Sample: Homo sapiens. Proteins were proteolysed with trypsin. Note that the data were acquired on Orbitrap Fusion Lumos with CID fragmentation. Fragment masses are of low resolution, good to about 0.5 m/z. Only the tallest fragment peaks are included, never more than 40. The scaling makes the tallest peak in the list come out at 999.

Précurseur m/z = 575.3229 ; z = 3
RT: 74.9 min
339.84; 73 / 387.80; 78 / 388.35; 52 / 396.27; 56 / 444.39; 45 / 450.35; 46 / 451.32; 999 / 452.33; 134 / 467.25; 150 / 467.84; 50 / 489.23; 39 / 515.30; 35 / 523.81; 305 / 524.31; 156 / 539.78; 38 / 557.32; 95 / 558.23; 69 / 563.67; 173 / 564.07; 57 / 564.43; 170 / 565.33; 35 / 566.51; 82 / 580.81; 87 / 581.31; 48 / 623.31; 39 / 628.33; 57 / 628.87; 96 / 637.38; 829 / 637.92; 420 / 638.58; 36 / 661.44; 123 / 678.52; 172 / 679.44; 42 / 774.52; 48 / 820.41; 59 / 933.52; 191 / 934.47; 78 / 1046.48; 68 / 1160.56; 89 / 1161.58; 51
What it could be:
* QAQEYEALLNIK[TMTpro] 0.85
Mods: a TMTpro tag on K12; Formula: C71[13C]7H127N17[15N]2O24; Calculated mass: 1722.9477 Da; Precursor mass error: -0.5 ppm; Share of listed intensity explained: 70%; Bonds covered: 5 of 11; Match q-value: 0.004; Organism: Homo sapiens; Stretches of unproven order: Q1-A7
Assigned peaks:
339.84; 73 [y3²⁺] / 387.80; 78 [?] / 388.35; 52 [?] / 396.27; 56 [y4²⁺] / 444.39; 45 [?] / 450.35; 46 [?] / 451.32; 999 [y1] / 452.33; 134 [y1 isotope] / 467.25; 150 [b8²⁺] / 467.84; 50 [?] / 489.23; 39 [?] / 515.30; 35 [?] / 523.81; 305 [b9²⁺] / 524.31; 156 [?] / 539.78; 38 [?] / 557.32; 95 [?] / 558.23; 69 [?] / 563.67; 173 [?] / 564.07; 57 [?] / 564.43; 170 [y2] / 565.33; 35 [y2 isotope] / 566.51; 82 [?] / 580.81; 87 [b10²⁺] / 581.31; 48 [?] / 623.31; 39 [?] / 628.33; 57 [b11-H2O²⁺] / 628.87; 96 [?] / 637.38; 829 [b11²⁺] / 637.92; 420 [?] / 638.58; 36 [?] / 661.44; 123 [y3-NH3] / 678.52; 172 [y3] / 679.44; 42 [y3 isotope] / 774.52; 48 [y4-NH3] / 820.41; 59 [b7] / 933.52; 191 [b8] / 934.47; 78 [b8 isotope] / 1046.48; 68 [b9] / 1160.56; 89 [b10] / 1161.58; 51 [b10 isotope]